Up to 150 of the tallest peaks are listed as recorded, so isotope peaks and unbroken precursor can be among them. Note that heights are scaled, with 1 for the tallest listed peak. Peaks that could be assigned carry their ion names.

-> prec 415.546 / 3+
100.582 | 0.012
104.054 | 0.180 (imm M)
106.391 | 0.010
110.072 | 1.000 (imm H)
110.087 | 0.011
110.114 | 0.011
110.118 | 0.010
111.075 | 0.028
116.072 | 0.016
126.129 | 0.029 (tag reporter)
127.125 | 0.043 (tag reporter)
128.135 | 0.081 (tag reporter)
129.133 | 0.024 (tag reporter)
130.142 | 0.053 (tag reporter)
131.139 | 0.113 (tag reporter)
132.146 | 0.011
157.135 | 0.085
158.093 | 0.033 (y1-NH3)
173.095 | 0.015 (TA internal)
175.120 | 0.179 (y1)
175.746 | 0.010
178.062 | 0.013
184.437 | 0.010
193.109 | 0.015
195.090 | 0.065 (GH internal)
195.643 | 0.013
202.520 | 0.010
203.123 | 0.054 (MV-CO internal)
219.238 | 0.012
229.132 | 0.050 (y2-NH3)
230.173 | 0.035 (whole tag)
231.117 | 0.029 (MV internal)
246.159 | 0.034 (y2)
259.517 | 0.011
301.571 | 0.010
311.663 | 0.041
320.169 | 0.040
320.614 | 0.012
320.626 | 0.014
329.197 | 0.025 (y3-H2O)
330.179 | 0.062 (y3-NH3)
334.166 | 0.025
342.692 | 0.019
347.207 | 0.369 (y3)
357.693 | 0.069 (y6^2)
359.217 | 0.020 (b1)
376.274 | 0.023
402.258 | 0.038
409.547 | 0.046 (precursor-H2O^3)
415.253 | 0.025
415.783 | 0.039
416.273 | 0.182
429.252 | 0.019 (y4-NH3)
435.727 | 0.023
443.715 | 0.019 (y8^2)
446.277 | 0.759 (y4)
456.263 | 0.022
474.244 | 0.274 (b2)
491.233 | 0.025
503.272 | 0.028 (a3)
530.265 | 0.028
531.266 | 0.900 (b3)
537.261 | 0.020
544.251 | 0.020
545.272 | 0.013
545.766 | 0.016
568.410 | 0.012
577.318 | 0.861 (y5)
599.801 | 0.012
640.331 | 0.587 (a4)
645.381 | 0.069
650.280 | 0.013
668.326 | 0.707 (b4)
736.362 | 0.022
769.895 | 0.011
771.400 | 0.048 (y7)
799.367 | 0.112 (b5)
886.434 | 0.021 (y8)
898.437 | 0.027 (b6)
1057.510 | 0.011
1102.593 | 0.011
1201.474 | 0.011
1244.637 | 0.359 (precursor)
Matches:
1. [+229.1629]-EDGHMVTAR - 0.99
Molecular formula: C48[13C]4H86N15[15N]O17S
Explained intensity: 87%
Protein: Mitochondrial amidoxime reducing component 2 (Mtarc2, Q922Q1)
Position in protein: 98-106
Order not shown by the fragments: none

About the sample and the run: Species of origin: Mus musculus. Sample conditions: material: brain myelin; mixed conditions: wild type and FA2H knockout at 6, 13 and 17 months. Enzyme used for proteolysis: trypsin. The data come from LTQ Orbitrap Velos. Peaks come from MaxQuant's processed lists, in which most multiply charged fragments are given as 1+.